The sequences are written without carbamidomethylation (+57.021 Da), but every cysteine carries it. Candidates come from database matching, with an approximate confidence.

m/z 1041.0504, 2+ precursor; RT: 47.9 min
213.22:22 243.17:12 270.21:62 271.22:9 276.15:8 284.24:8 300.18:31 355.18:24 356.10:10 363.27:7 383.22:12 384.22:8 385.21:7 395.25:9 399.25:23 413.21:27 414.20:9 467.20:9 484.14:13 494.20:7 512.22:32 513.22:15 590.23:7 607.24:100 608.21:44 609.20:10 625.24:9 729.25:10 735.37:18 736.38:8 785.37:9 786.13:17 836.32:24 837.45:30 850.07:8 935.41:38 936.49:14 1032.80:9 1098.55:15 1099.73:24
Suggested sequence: VIGLEIGADDYVTKPFSTR
Conf.: 0.99
Modified residues: none | Chemical formula: C94H149N23O30 | Calculated monoisotopic mass: 2080.0841 Da | Intensity explained: 61% | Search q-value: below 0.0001 | From protein: Transcriptional regulatory protein WalR (walR, P37478) | Location: 89-107 | Neutral mass: 2080.086 Da
Annotated peaks: y2 = 276.15, y3 = 363.27, y5 = 607.24, y7 = 836.32, y8 = 935.41, y9 = 1098.55, y14++ = 785.37, y15++ = 850.07, b2 = 213.22, b3 = 270.21, b4 = 383.22, b5 = 512.22, b6 = 625.24, y5-NH3 = 590.23, b5-H2O = 494.20, a4 = 355.18, y6 or b8-H2O = 735.37, y5 13C = 608.21, y8 13C = 936.49

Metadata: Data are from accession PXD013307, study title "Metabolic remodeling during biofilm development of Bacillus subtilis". organism=Bacillus subtilis subsp. subtilis NCIB 3610 = ATCC 6051 = DSM 10. For digestion, trypsin was used. Fragmentation was done with HCD. Fragment m/z values are accurate only to about 0.5.